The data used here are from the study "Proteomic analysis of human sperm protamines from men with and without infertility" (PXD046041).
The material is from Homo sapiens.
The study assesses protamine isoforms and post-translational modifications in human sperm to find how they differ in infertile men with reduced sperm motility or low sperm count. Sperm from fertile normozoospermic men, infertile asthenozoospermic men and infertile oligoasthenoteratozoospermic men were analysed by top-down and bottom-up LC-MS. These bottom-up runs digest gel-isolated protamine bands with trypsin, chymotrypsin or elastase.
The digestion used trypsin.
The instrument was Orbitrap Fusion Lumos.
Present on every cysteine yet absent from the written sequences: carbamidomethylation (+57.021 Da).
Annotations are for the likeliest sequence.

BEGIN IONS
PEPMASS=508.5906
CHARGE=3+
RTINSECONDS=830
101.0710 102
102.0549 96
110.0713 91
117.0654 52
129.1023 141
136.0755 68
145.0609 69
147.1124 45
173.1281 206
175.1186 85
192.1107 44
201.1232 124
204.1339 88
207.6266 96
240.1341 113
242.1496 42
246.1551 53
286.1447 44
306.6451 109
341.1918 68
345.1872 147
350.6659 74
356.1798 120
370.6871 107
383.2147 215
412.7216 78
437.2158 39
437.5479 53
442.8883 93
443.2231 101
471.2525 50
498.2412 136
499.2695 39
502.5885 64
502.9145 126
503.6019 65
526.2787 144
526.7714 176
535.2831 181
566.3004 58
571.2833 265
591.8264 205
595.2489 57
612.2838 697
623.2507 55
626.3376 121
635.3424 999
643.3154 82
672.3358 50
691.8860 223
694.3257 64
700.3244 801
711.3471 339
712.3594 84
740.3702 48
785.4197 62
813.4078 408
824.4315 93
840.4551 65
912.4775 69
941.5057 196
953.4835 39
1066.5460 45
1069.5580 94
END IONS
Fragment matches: Imm-E 102.0549, Imm-H 110.0713, y1 175.1186, y3²⁺ 192.1107, y2 246.1551, b5²⁺ 286.1447, y5²⁺ 306.6451, b3 345.1872, b6²⁺ 350.6659, y6²⁺ 356.1798, y3 383.2147, y7²⁺ 412.7216, y4 498.2412, precursor-H2O³⁺ 502.5885, precursor-NH3³⁺ 502.9145, b5 571.2833, y5 612.2838, y6-NH3 694.3257, b6 700.3244, y6 711.3471, b7 813.4078, y7 824.4315, b8 912.4775, y8 953.4835
Best match: RTSPEELVNDHAR (99%)
Chemical formula: C62H102N22O23; Calculated mass: 1522.7488 Da; Bonds covered: 9 of 12; Precursor neutral mass: 1522.750 Da